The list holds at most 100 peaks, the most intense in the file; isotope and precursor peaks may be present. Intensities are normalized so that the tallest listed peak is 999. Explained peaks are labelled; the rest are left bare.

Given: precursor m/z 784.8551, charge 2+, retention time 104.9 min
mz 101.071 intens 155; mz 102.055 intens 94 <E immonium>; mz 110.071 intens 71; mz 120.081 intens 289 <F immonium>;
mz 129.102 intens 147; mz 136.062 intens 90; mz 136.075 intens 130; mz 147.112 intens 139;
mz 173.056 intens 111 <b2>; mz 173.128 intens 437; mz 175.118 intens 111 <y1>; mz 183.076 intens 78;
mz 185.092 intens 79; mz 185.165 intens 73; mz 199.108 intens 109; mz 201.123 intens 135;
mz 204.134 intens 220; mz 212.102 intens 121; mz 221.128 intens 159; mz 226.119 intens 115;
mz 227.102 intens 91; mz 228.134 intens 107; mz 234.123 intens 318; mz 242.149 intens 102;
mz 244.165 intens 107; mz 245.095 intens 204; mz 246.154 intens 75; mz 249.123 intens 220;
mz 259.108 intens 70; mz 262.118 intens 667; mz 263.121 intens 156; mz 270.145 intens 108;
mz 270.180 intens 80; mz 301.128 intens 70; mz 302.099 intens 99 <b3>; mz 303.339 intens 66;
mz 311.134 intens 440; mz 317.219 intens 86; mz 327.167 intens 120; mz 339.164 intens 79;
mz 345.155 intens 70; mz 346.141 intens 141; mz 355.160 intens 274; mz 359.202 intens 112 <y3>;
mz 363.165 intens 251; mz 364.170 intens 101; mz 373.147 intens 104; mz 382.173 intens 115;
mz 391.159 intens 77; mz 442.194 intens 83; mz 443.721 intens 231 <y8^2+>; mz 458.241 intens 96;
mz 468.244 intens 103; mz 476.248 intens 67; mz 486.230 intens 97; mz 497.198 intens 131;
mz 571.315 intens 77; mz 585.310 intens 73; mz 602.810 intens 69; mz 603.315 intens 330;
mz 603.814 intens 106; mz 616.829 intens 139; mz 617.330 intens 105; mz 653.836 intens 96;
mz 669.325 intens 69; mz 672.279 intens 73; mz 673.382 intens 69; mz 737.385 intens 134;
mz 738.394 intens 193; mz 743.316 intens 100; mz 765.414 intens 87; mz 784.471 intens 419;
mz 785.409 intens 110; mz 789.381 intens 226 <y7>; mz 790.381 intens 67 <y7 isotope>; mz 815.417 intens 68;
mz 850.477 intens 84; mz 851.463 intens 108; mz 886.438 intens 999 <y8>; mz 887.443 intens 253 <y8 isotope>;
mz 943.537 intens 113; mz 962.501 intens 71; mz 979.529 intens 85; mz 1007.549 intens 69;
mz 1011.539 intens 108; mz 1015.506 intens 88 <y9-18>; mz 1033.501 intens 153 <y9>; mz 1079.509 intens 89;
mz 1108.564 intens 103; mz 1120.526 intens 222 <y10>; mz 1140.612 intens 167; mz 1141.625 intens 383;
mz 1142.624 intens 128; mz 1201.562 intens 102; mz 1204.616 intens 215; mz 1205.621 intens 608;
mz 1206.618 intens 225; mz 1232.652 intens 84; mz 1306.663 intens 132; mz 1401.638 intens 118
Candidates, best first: {"GDEFSFPPGFEPSR": "confident"}
Modifications: none
Monoisotopic mass: 1567.6943 Da
Bonds covered: 8 of 13
Observed mass: 1567.696 Da
Order taken from the database: G1-D2, P8-E11, P12-S13

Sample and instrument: The protease here was trypsin. The technique used to fragment the peptides was HCD.